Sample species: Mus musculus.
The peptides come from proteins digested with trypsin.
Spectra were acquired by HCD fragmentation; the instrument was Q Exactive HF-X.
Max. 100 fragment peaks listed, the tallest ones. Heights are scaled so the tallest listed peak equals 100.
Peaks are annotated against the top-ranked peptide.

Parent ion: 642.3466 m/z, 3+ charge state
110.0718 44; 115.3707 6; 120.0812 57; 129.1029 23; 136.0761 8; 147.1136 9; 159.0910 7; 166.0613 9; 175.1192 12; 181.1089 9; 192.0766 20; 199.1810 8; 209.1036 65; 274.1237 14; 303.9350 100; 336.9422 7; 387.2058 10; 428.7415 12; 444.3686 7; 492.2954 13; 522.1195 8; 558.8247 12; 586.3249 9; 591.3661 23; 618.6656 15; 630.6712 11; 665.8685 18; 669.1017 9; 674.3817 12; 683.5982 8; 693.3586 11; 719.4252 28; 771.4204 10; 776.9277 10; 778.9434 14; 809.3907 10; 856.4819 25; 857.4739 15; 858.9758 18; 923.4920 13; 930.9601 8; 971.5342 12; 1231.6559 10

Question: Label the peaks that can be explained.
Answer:
175.1192: y_1
492.2954: y_4
591.3661: y_5
719.4252: y_6
856.4819: y_7
428.7415: y_7(2+)
558.8247: y_9(2+)
1231.6559: y_10
665.8685: y_11(2+)
778.9434: y_13(2+)
858.9758: y_14(2+)
618.6656: y_15(3+)
209.1036: b_2
809.3907: b_7
181.1089: a_2
274.1237: internal C(+57.02)L
387.2058: internal C(+57.02)LL
110.0718: Imm-H
120.0812: Imm-F

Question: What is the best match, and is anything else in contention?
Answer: AHC(+57.02)LLVDFLHQVGLFR
Confidence: near certain